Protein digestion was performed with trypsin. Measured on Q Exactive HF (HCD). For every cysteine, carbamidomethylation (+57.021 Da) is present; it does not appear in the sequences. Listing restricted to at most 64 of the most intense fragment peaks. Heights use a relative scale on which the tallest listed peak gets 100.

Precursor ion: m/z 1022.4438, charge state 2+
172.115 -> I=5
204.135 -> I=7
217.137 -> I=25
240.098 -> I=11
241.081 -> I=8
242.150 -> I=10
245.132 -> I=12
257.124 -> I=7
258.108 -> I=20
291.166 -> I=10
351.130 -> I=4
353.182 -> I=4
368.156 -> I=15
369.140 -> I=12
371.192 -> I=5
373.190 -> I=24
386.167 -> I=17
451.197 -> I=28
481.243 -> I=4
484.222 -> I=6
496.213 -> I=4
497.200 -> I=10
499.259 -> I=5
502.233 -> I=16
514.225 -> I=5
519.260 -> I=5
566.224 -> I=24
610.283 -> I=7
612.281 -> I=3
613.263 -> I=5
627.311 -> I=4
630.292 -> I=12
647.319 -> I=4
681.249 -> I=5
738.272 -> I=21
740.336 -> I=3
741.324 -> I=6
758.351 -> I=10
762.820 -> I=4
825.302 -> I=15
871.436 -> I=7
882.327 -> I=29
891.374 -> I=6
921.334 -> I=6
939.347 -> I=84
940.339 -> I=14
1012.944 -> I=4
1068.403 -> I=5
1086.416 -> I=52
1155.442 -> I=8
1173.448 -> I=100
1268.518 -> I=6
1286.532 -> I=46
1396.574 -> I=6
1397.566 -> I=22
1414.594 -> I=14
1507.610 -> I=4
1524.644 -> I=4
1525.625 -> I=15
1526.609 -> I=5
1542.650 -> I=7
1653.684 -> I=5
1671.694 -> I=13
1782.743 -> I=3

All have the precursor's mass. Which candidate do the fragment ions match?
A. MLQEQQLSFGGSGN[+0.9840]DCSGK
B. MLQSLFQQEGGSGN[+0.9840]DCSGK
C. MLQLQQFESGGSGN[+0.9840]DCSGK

A, MLQEQQLSFGGSGN[+0.9840]DCSGK. Matching the b and y ions to the spectrum gives 21 for A, 13 for B and 13 for C.

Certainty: 99%
Peaks accounted for: 204.135 [y2] | 217.137 [a2] | 240.098 [internal QE-H2O] | 242.150 [internal LQ] | 245.132 [b2] | 257.124 [internal QQ] | 258.108 [internal QE] | 291.166 [y3] | 353.182 [internal LQE-H2O] | 368.156 [internal QEQ-H2O] | 371.192 [internal LQE] | 373.190 [b3] | 386.167 [internal QEQ] | 451.197 [y4] | 484.222 [b4-H2O] | 502.233 [b4] | 514.225 [internal QEQQ] | 566.224 [y5] | 612.281 [b5-H2O] | 613.263 [b5-NH3] | 630.292 [b5] | 681.249 [y6] | 738.272 [y7] | 740.336 [b6-H2O] | 741.324 [b6-NH3] | 758.351 [b6] | 762.820 [y15-H2O²⁺] | 825.302 [y8] | 871.436 [b7] | 882.327 [y9] | 891.374 [y17-H2O²⁺] | 921.334 [y10-H2O] | 939.347 [y10] | 1068.403 [y11-H2O] | 1086.416 [y11] | 1155.442 [y12-H2O] | 1173.448 [y12] | 1268.518 [y13-H2O] | 1286.532 [y13] | 1396.574 [y14-H2O] | 1397.566 [y14-NH3] | 1414.594 [y14] | 1524.644 [y15-H2O] | 1525.625 [y15-NH3] | 1542.650 [y15] | 1653.684 [y16-H2O] | 1671.694 [y16]